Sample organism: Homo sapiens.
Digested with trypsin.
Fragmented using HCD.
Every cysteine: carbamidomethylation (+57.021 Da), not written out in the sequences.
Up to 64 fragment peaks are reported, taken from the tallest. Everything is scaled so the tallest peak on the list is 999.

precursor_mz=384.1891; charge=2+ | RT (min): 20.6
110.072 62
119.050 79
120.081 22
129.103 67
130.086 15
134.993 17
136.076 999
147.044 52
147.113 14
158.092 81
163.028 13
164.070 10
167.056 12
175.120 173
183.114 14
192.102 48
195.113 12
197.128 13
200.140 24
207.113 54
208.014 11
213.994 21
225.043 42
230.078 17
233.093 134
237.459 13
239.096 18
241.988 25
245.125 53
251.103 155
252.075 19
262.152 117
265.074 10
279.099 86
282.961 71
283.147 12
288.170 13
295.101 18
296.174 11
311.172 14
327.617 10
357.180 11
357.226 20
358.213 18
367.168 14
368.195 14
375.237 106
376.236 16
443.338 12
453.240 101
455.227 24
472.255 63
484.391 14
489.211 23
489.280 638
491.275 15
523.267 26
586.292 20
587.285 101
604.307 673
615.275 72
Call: YDNLSR
Assignment confidence: near certain
Modified residues: none; Error: +3.5 ppm; Residues whose order the peaks leave open: none
Ions assigned: 175.12 [y1 +R], 262.15 [y2 +S], 375.24 [y3 +L], 489.28 [y4 +N], 604.31 [y5 +D], 279.10 [b2 +YD], 158.09 [y1-NH3], 245.13 [y2-NH3], 357.23 [y3-H2O], 358.21 [y3-NH3], 472.26 [y4-NH3], 586.29 [y5-H2O], 587.29 [y5-NH3], 251.10 [a2], 230.08 [internal DN], 136.08 [Imm-Y]